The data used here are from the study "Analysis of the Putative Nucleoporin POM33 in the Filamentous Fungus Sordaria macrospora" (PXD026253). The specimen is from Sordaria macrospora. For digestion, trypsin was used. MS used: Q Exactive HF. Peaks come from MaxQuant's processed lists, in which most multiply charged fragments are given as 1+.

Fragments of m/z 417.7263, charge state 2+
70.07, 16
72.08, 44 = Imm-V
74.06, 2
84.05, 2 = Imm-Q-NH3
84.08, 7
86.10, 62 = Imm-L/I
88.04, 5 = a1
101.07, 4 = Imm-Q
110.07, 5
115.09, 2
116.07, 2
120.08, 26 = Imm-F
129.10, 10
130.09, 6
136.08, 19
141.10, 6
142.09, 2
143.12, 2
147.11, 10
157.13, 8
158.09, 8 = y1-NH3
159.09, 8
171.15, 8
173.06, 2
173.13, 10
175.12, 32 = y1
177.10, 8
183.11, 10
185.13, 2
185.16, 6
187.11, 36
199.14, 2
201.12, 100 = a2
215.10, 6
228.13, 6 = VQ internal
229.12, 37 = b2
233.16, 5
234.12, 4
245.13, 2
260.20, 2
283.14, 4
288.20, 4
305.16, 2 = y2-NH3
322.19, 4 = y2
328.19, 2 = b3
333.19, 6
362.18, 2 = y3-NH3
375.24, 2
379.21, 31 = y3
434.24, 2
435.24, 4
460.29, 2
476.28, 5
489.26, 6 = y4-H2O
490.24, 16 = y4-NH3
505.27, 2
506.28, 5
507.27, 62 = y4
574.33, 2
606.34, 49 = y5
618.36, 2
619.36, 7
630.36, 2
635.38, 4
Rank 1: DLVQGFR
Est. probability: 99%
Elemental formula: C37H59N11O11
Calculated monoisotopic mass: 833.4396 Da
Precursor error: -1.8 ppm
Matched intensity: 66%
Cleavages seen: 5 of 6
Protein match: Large ribosomal subunit protein uL4 C-terminal domain-containing protein (SMACR_02606, A0A8S9A057)
Species: Sordaria macrospora
Precursor neutral mass: 833.438 Da